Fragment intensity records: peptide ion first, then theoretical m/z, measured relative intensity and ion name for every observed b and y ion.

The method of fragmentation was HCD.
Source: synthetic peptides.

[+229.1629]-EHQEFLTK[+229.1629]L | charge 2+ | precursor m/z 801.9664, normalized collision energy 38
359.213 61 b1
489.360 23 y2
496.272 100 b2
590.407 40 y3
622.864 19 y8^2
624.330 30 b3
703.492 24 y4
736.419 35 b8^2
753.373 39 b4
850.560 35 y5
900.441 33 b5
979.603 31 y6
1013.525 26 b6
1107.661 21 y7
1114.573 7 b7
1244.720 21 y8

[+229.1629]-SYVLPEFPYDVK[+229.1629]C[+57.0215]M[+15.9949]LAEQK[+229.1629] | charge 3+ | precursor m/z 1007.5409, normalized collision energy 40
317.202 36 b1
376.276 21 y1
480.266 81 b2
504.334 17 y2
579.334 100 b3
633.377 12 y3
692.418 68 b4
704.414 15 y4
789.471 2 b5
790.949 1 y9^2
817.498 8 y5
918.513 17 b6
949.029 2 b12^2
964.534 2 y6
978.520 2 y12^2
1029.045 1 b13^2
1065.582 9 b7
1124.564 2 y7
1162.635 1 b8
1440.725 3 b10

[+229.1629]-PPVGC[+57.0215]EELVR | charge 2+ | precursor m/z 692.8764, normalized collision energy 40
175.119 100 y1
274.187 12 y2
327.223 8 b1
387.271 46 y3
516.314 31 y4
523.344 31 b3
580.366 23 b4
645.357 7 y5
740.396 14 b5
805.387 6 y6
862.409 17 y7
869.439 25 b6
961.477 7 y8
998.481 46 b7
1058.530 49 y9
1111.566 11 b8

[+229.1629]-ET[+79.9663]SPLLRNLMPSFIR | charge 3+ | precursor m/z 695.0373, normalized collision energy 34
175.119 37 y1
288.203 4 y2
359.213 13 b1
540.227 17 b2
553.794 9 b7^2
567.316 4 y9^2
610.816 4 b8^2
619.356 28 y5
623.858 4 y10^2
627.259 6 b3
667.358 20 b9^2
680.400 5 y11^2
728.927 25 y12^2
732.878 17 b10^2
750.397 9 y6
772.443 100 y13^2
824.920 5 b12^2
837.396 5 b5
863.481 6 y7
898.454 5 b13^2
954.996 4 b14^2
977.524 9 y8

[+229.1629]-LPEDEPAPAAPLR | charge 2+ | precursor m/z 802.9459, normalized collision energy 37
175.119 25 y1
312.695 1 y6^2
343.254 100 b1
385.256 15 y3
440.307 2 b2
456.293 8 y4
527.330 2 y5
569.350 7 b3
624.383 18 y6
631.822 2 y12^2
684.377 41 b4
695.420 5 y7
792.473 90 y8
813.419 23 b5
910.472 3 b6
921.515 66 y9
981.509 16 b7
1036.542 16 y10
1149.599 5 b9
1165.585 6 y11
1220.636 6 b10
1262.638 94 y12

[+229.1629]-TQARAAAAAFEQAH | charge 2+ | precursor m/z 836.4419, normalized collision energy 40
156.077 100 y1
227.114 22 y2
331.218 5 b1
355.172 2 y3
450.267 2 b7^2
459.276 6 b2
484.215 2 y4
485.785 9 b8^2
521.304 15 b9^2
530.314 3 b3
594.838 10 b10^2
659.359 16 b11^2
686.415 4 b4
723.389 7 b12^2
828.489 2 b6
899.526 2 b7
970.563 3 b8
1041.600 6 b9
1188.669 2 b10
1317.711 8 b11
1445.770 4 b12